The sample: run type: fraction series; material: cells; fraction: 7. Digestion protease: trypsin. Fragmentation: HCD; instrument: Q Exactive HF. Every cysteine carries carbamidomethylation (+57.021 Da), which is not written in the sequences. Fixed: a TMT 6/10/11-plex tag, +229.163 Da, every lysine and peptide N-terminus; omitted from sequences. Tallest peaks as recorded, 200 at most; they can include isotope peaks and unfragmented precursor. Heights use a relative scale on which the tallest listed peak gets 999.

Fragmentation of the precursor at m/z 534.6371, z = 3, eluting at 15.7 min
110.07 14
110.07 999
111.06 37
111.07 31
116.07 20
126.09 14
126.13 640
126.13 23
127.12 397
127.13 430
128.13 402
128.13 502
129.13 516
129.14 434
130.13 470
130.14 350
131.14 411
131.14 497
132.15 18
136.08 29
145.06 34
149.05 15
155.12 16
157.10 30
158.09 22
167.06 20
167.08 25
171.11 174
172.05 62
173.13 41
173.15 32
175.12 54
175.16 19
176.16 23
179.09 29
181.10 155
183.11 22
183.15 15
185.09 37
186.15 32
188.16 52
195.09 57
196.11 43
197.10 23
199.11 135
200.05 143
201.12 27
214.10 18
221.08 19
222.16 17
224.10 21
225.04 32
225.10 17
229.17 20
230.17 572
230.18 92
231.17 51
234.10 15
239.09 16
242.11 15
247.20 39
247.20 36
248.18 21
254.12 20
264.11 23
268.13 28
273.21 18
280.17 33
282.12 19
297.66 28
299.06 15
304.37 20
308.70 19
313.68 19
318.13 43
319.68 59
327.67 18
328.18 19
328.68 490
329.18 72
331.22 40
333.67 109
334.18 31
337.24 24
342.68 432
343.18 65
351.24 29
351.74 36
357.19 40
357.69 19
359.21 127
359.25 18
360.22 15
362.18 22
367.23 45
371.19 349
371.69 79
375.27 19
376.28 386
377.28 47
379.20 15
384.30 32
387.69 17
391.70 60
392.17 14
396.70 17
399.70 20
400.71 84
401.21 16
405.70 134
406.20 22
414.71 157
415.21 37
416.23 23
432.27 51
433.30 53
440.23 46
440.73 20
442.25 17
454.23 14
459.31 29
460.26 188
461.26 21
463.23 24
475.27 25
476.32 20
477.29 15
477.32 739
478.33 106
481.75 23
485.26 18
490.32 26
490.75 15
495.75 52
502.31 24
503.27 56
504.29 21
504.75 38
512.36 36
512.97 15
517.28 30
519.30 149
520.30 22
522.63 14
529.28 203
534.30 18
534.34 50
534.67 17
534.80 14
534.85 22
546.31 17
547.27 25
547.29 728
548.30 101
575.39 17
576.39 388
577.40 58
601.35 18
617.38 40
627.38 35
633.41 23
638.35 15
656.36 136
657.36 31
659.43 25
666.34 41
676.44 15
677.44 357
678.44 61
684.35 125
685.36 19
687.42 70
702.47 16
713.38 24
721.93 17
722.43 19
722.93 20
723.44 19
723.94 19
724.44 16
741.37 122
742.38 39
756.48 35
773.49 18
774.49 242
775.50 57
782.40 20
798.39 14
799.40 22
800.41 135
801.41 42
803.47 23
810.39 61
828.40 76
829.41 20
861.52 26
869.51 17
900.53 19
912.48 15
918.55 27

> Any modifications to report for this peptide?
No reportable modification.

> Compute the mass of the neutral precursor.
Neutral mass: 1600.889 Da; formula: (m/z − 1.00728) × 3.

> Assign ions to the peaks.
376.28 = y1 +K, 477.32 = y2 +T, 576.39 = y3 +V, 677.44 = y4 +T, 774.49 = y5 +P, 861.52 = y6 +S, 918.55 = y7 +G, 359.21 = b1 +E, 460.26 = b2 +T, 547.29 = b3 +S, 684.35 = b4 +H, 342.68 = b4++, 741.37 = b5 +G, 371.19 = b5++, 828.40 = b6 +S, 414.71 = b6++, 463.23 = b7++ +P, 359.25 = y1-NH3, 459.31 = y2-H2O, 659.43 = y4-H2O, 756.48 = y5-H2O, 900.53 = y7-H2O, 442.25 = b2-H2O, 529.28 = b3-H2O, 666.34 = b4-H2O, 333.67 = b4-H2O++, 362.18 = b5-H2O++, 810.39 = b6-H2O, 405.70 = b6-H2O++, 454.23 = b7-H2O++, 504.75 = b8-H2O++, 331.22 = a1, 432.27 = a2, 519.30 = a3, 656.36 = a4, 713.38 = a5, 800.41 = a6, 145.06 = int(GS), 157.10 = int(SP-CO), 167.08 = int(SP-H2O), 171.11 = int(PT-CO), 173.13 = int(TV-CO), 181.10 = int(PT-H2O), 183.11 = int(TV-H2O), 185.09 = int(SP), 195.09 = int(HG), 197.10 = int(SH-CO), 199.11 = int(PT), 201.12 = int(TV), 224.10 = int(GSP-H2O), 225.10 = int(SH), 242.11 = int(GSP), 264.11 = int(SHG-H2O), 282.12 = int(SHG), 110.07 = imm H, 230.17 = cleaved tag, 126.13 = tag reporter, 126.13 = tag reporter, 127.12 = tag reporter, 127.13 = tag reporter, 128.13 = tag reporter, 128.13 = tag reporter, 129.13 = tag reporter, 129.14 = tag reporter, 130.13 = tag reporter, 130.14 = tag reporter, 131.14 = tag reporter, 131.14 = tag reporter, 111.07 = imm H iso1, 132.15 = tag reporter iso1, 231.17 = cleaved tag iso1, 334.18 = b4-H2O++ iso1, 343.18 = b4++ iso1, 360.22 = b1 iso1, 371.69 = b5++ iso1, 377.28 = y1 iso1, 406.20 = b6-H2O++ iso1, 415.21 = b6++ iso1, 461.26 = b2 iso1, 478.33 = y2 iso1, 520.30 = a3 iso1, 548.30 = b3 iso1, 577.40 = y3 iso1, 657.36 = a4 iso1, 678.44 = y4 iso1, 685.36 = b4 iso1, 742.38 = b5 iso1, 775.50 = y5 iso1, 801.41 = a6 iso1, 829.41 = b6 iso1

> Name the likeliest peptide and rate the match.
- ETSHGSPTVTK (prob. 0.99)

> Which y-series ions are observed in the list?
y1, y2, y3, y4, y5, y6 and y7.

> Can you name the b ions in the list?
b1, b2, b3, b4, b5, b6 and b7.

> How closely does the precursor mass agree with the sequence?
By calculation the m/z is 534.6348, which means an error of +4.3 ppm.

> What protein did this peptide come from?
Nuclear receptor coactivator 7 (NCOA7, Q8NI08), residues 379 to 389.